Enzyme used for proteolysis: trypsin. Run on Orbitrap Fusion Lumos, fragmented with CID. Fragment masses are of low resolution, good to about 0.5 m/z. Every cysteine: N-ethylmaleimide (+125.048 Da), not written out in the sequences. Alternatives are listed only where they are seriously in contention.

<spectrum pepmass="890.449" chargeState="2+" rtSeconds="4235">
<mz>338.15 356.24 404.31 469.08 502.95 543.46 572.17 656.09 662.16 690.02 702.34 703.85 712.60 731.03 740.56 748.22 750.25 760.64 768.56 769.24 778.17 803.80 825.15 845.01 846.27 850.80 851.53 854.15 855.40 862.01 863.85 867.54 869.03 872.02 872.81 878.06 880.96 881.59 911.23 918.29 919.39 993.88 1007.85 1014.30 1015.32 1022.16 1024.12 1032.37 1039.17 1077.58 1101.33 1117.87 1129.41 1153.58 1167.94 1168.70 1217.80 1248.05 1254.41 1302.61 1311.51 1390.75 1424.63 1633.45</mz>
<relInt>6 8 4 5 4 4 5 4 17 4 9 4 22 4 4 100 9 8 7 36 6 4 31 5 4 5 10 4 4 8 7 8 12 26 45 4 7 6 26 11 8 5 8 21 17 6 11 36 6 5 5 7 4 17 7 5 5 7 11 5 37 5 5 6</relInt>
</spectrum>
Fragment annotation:
- y6, 748.22
- y7, 911.23
- y9, 1153.58
- y10, 1254.41
- y11, 1311.51
- y11++, 656.09
- y12, 1424.63
- y12++, 712.60
- y13++, 769.24
- b3, 356.24
- b4, 469.08
- b8, 869.03
- b9, 1032.37
- b10, 1129.41
- b12, 1390.75
- y8-NH3, 1022.16
- b3-H2O, 338.15
- b9-H2O, 1014.30
Best hit: EILLGTNQYPNFNEK - confident
Mods: none
Chemical formula: C80H122N20O26
Matched intensity: 48%
Bond coverage: 9 of 14
Measured neutral mass: 1778.883 Da
Order taken from the database: E1-I2, N7-Q8, N11-F12, N13-K15